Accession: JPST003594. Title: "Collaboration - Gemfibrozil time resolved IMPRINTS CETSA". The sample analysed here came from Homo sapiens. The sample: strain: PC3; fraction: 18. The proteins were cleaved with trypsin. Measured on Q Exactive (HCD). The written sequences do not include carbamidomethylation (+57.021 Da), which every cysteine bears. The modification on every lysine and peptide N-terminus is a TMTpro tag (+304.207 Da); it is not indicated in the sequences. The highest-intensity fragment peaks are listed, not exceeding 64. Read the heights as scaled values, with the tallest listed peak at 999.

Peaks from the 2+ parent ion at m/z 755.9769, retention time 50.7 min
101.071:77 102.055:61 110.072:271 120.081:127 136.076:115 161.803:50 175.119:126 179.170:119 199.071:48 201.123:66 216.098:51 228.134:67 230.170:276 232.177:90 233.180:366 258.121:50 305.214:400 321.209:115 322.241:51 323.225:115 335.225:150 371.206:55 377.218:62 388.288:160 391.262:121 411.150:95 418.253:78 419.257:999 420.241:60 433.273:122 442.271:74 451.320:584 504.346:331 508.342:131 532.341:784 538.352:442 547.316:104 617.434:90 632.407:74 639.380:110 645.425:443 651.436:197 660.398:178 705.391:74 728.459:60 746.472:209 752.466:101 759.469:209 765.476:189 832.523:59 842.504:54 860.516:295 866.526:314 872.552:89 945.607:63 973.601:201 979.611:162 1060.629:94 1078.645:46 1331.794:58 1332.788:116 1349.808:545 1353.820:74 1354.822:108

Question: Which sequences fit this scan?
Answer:
1. NIITNLSK (confidence 99%)

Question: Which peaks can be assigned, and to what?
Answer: {"y1": 451.320, "y2": 538.352, "y3": 651.436, "y4": 765.476, "y5": 866.526, "y6": 979.611, "b1": 419.257, "b2": 532.341, "b3": 645.425, "b4": 746.472, "b5": 860.516, "b6": 973.601, "b7": 1060.629, "b4-H2O": 728.459, "b5-H2O": 842.504, "a1": 391.262, "a2": 504.346, "a3": 617.434, "a5": 832.523, "a6": 945.607, "internal LS": 201.123, "internal TN": 216.098, "internal NL": 228.134, "intact tag": 305.214}

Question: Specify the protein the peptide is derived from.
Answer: DNA topoisomerase 1 (TOP1, P11387), residues 292 to 299.

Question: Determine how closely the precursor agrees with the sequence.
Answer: m/z calculated: 755.9761. Resulting error: +1.1 ppm.

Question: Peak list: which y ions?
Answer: y1, y2, y3, y4, y5 and y6.